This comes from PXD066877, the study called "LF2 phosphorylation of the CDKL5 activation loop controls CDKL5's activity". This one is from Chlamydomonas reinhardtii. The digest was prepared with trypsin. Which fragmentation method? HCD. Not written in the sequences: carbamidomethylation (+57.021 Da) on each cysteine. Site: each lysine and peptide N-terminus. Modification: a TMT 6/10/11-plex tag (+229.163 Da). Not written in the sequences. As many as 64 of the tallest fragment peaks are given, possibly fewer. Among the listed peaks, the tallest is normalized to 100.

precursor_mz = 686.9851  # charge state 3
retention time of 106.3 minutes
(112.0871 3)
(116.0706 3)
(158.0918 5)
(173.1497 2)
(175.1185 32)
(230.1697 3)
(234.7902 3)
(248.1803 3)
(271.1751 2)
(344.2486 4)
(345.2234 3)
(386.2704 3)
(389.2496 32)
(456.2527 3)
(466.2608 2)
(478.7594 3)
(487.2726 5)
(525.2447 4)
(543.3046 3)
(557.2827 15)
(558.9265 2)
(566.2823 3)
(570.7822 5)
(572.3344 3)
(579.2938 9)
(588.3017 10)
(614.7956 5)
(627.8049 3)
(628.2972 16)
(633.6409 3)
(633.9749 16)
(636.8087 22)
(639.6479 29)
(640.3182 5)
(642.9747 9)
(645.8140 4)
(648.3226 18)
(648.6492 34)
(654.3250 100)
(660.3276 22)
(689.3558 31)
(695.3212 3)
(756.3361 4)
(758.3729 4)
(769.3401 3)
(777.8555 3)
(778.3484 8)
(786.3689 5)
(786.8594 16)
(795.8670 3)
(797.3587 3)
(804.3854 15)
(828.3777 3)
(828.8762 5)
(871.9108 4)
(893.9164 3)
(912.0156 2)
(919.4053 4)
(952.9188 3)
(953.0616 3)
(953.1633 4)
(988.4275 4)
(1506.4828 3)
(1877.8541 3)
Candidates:
#1 RGETSGRS[+79.9663]DDNADTIR	0.95
PTMs: phosphorylation on S8 | Precursor error: +0.2 ppm | Intensity explained: 53% | Residues whose order the peaks leave open: G2-E3, T4-R7, N11-A12, T14-I15
Fragment assignments: 175.12 y1 +R; 389.25 y3 +TI; 689.36 y6 +NAD; 804.39 y7 +D; 919.41 y8 +D; 386.27 b1 +R; 572.33 b3 +GE; 487.27 b7²⁺; 778.35 b12²⁺; 158.09 y1-NH3; 271.18 y2-NH3; 786.37 y7-H2O; 988.43 y9-H3PO4; 695.32 y13-H3PO4²⁺; 478.76 b7-NH3²⁺; 579.29 b9-H3PO4²⁺; 636.81 b10-H3PO4²⁺; 769.34 b12-H2O²⁺; 786.86 b13-H3PO4²⁺; 893.92 b15-H3PO4²⁺; 654.33 parent-H3PO4³⁺; 112.09 imm(R-NH3); 230.17 tag ion